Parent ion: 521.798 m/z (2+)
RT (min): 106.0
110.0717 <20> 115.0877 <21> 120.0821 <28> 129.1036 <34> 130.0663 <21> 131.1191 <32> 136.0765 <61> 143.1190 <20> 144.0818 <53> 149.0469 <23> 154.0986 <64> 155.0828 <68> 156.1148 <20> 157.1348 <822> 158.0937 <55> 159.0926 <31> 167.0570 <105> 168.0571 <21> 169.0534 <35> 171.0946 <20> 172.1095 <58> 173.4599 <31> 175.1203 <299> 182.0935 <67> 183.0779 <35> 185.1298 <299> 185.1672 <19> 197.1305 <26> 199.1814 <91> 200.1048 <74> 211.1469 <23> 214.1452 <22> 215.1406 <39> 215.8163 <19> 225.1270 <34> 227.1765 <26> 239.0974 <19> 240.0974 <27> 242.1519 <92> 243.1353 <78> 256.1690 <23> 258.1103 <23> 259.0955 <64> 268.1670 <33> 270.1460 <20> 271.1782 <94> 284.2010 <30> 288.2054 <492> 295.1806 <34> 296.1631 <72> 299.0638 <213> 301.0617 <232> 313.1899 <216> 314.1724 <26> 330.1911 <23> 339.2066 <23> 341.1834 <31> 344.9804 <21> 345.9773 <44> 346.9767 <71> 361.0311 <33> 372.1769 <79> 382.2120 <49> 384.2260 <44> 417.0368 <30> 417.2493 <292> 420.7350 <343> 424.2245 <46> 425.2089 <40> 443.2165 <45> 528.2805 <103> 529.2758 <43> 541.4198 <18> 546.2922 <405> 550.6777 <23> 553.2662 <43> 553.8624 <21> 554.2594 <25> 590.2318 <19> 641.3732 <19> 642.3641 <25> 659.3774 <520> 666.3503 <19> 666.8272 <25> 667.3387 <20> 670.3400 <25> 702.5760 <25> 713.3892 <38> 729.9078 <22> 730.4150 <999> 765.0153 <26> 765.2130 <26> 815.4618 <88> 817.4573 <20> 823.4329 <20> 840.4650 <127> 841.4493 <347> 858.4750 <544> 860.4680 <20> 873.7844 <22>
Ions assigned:
y1	175.1203
y2	288.2054
y3	417.2493
y4	546.2922
y5	659.3774
y5^2	330.1911
y6	730.4150
y7	858.4750
b2	185.1298
b3	313.1899
b4	384.2260
y1-17	158.0937
y2-17	271.1782
y4-18	528.2805
y5-18	641.3732
y6-17	713.3892
y7-18	840.4650
y7-17	841.4493
y7-18^2	420.7350
b3-18	295.1806
b3-17	296.1631
a2	157.1348
QA-28 internal	172.1095
QA internal	200.1048
LE-28 internal	215.1406
LE-18 internal	225.1270
LQ internal	242.1519
LE internal	243.1353
EE internal	259.0955
ALE internal	314.1724
LEE internal	372.1769
ALEE internal	443.2165
Top candidate: ALQALEELR (99%)
Mods: none | Calculated monoisotopic mass: 1041.5819 Da | Matched intensity: 72% | Backbone bonds with an ion: 7 of 8 | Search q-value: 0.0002 | Protein match: Plectin (PLEC, Q15149) | Species: Homo sapiens

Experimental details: Sample from Homo sapiens. Sample conditions: material: immortalized podocytes, streptavidin pulldown; treatment: BioID bait Cdc42; genotype: nucleotide-free mutant. Digestion was done with trypsin. Instrument for these spectra: Orbitrap Fusion.